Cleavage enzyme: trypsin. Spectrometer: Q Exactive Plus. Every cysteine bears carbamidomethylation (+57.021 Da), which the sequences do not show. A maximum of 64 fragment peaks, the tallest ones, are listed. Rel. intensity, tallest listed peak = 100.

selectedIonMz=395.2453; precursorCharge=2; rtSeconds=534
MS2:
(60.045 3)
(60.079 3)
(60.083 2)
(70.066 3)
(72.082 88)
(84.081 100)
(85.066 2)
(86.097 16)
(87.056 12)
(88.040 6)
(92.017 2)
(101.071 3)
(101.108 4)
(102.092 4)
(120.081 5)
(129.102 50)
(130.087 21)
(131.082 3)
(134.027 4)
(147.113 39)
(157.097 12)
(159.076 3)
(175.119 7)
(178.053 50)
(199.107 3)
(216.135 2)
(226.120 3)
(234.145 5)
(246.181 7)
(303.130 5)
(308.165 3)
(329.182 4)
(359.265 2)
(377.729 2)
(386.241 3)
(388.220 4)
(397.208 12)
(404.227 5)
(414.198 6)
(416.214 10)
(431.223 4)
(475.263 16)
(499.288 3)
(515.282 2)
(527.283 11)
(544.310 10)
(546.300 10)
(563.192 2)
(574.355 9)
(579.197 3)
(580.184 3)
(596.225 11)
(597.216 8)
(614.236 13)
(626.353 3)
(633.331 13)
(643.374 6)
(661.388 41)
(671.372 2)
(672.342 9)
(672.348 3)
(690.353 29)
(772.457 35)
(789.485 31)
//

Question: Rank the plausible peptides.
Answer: KSTNLVK
Probability: 99%

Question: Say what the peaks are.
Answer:
mz,ion
60.045,Imm-S
72.082,Imm-V
84.081,Imm-K-NH3
86.097,Imm-L/I
87.056,Imm-N
101.108,a(1)
129.102,y(1)-H2O
130.087,y(1)-NH3
147.113,y(1)
199.107,b(2)-NH3
216.135,b(2)
246.181,y(2)
303.130,int STN
329.182,int TNL
359.265,y(3)
386.241,p-H2O^2
414.198,b(4)-NH3
416.214,int STNL
431.223,b(4)
527.283,b(5)-NH3
544.310,b(5)
574.355,y(5)
626.353,b(6)-NH3
643.374,b(6)
661.388,y(6)
789.485,p

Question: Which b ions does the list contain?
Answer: b2, b4, b5 and b6.

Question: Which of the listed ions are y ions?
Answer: y1, y2, y3, y5 and y6.

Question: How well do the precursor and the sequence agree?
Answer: The mass error is +0.6 ppm, as the calculated m/z is 395.2451.